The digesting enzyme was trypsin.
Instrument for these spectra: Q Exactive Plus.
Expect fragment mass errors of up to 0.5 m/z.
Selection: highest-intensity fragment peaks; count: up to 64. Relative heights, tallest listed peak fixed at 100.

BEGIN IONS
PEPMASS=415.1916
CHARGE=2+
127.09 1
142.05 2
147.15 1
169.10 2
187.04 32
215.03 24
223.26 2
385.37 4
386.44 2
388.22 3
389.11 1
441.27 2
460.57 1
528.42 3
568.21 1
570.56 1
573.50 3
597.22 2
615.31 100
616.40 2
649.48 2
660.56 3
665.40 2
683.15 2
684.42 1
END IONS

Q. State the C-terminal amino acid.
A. K, lysine.

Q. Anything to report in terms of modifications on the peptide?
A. No modification to report.

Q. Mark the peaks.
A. 441.27 = y3, 528.42 = y4, 615.31 = y5, 215.03 = b2, 187.04 = a2, 616.40 = y5 iso1

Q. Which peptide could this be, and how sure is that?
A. {"DVSSYMK": "confident"}

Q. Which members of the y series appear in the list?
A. y3, y4 and y5.

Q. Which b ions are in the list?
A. b2.

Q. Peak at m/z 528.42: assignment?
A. The ion y4 accounts for m/z 528.42: the last 4 residues (SYMK), charge 1+.